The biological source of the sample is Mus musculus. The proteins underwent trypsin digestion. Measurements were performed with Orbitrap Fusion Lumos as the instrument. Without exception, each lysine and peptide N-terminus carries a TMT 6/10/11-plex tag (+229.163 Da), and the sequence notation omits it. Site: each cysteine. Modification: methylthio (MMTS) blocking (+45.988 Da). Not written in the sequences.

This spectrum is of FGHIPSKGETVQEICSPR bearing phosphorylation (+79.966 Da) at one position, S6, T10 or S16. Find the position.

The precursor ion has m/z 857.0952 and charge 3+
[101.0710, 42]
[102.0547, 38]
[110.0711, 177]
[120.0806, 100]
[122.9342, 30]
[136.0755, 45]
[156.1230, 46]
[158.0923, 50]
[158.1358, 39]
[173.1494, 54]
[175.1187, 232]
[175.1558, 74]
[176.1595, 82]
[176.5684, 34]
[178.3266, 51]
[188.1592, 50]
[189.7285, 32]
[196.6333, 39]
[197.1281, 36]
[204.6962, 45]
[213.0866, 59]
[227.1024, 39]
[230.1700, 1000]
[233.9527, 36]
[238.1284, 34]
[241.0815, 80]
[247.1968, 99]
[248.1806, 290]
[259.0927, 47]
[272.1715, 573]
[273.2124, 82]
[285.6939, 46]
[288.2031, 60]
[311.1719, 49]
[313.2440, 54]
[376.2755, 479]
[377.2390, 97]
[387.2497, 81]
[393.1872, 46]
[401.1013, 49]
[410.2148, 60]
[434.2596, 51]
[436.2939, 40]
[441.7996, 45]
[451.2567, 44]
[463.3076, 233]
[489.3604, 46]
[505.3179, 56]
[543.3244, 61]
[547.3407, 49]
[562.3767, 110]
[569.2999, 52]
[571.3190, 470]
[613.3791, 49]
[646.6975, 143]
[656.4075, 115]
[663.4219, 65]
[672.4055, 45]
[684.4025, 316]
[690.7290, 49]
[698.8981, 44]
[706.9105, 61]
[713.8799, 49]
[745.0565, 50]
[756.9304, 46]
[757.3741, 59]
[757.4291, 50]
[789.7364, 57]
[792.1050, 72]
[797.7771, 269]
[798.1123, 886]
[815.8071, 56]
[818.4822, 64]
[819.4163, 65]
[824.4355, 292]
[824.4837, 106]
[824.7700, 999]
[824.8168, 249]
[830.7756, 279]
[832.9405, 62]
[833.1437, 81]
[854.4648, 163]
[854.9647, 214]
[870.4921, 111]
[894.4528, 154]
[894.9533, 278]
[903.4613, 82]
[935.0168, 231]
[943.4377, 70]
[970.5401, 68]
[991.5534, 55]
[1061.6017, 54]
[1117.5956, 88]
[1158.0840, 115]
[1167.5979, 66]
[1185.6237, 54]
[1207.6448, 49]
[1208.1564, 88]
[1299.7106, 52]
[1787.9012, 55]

Evidence: b12^2 at 870.4921, b13^2 at 935.0168 and b14^2 at 991.5534. Fits S16. Does not fit T10. Modification at S16 explains b12^2 at 870.4921, b13^2 at 935.0168 and b14^2 at 991.5534; modification at S6 does not. The answer is S16, corresponding to FGHIPSKGETVQEICS(+79.97)PR.

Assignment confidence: firm
Peak identities: 230.1700 (intact tag); 272.1715 (y2); 571.3190 (b3); 684.4025 (b4); 824.4355 (precursor-H3PO4^3); 894.9533 (y14-H3PO4^2+i); 175.1187 (y1); 935.0168 (b13^2); 110.0711 (imm H); 894.4528 (y14-H3PO4^2); 656.4075 (a4); 870.4921 (b12^2); 120.0806 (imm F); 377.2390 (b1); 943.4377 (y14^2); 543.3244 (a3); 991.5534 (b14^2); 1787.9012 (y14-H3PO4); 434.2596 (b2); 757.4291 (b10^2+i); 158.0923 (y1-NH3); 613.3791 (b7^2); 756.9304 (b10^2); 101.0710 (imm Q); 102.0547 (imm E)